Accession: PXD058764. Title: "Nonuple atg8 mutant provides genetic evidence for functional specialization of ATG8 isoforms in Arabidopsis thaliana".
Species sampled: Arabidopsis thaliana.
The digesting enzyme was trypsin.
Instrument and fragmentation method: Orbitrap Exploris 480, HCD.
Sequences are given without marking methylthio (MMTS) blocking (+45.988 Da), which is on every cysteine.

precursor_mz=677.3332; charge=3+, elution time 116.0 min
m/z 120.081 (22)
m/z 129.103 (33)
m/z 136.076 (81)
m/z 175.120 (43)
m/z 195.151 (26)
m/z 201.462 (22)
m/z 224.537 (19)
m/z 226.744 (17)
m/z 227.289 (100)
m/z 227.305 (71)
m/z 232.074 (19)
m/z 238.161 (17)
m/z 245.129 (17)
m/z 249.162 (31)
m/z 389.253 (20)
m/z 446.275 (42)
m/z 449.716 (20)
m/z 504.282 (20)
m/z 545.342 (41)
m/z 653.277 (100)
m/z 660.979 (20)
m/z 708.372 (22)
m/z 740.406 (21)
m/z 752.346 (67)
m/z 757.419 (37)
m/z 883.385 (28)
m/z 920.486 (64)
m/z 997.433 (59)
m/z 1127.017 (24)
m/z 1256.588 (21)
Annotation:
175.120 y(1)
389.253 y(3)
504.282 y(4)
653.277 y(5)
752.346 y(6)
883.385 y(7)
997.433 y(8)
757.419 b(8)
920.486 b(9)
740.406 b(8)-NH3
136.076 immonium Y
Sequence: KIGSNVSAYINMVCDTLR
Confidence: confident
Chemical formula: C85H144N24O27S3
Intensity explained: 48%
Bond coverage: 9 of 17
Source protein: Phragmoplastin DRP1C (DRP1C, Q8LF21)
Location: 525-542
Species: Arabidopsis thaliana
Neutral mass: 2028.978 Da
Residues the ladder does not order: K1-A8, T16-L17